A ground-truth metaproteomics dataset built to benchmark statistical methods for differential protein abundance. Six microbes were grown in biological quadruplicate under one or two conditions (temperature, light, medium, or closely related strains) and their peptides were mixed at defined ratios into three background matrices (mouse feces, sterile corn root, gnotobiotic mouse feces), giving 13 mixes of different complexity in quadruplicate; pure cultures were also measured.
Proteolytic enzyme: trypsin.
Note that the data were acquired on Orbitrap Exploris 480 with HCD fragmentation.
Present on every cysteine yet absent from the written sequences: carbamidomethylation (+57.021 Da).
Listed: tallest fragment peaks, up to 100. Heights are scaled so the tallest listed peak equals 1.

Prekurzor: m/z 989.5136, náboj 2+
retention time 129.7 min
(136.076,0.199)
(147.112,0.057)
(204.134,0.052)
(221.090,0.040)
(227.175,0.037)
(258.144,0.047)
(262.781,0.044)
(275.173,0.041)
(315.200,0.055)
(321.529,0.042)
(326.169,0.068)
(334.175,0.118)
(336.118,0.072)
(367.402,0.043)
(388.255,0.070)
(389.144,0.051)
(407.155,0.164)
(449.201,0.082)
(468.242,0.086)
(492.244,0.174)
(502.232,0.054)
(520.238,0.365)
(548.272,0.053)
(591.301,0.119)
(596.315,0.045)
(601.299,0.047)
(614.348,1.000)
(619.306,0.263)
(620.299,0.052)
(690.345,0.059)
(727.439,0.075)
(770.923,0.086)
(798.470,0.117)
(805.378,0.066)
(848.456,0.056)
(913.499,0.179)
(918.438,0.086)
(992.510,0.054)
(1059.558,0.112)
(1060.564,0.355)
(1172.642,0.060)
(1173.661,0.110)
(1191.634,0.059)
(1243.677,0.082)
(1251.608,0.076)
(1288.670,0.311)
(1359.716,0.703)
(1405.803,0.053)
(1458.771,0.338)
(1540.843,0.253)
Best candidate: ADYGLVADLFDALPELQK
Confidence: 99%
Competing matches: n/a
Mods: none
Chemical formula: C91H140N20O29
Calculated mass: 1977.0095 Da
Share of listed intensity explained: 77%
Bonds covered: 13 of 17
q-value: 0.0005
Specificity: one end was not made by the enzyme
Assignments: 147.112 -> y(1), 275.173 -> y(2), 388.255 -> y(3), 614.348 -> y(5), 727.439 -> y(6), 798.470 -> y(7), 913.499 -> y(8), 1060.564 -> y(9), 1173.661 -> y(10), 1288.670 -> y(11), 1359.716 -> y(12), 1458.771 -> y(13), 407.155 -> b(4), 520.238 -> b(5), 619.306 -> b(6), 690.345 -> b(7), 805.378 -> b(8), 258.144 -> y(2)-NH3, 389.144 -> b(4)-H2O, 502.232 -> b(5)-H2O, 601.299 -> b(6)-H2O, 492.244 -> a(5), 221.090 -> int. YG, 334.175 -> int. YGL, 336.118 -> int. DYG, 449.201 -> int. DYGL, 468.242 -> int. PELQ, 136.076 -> Y immonium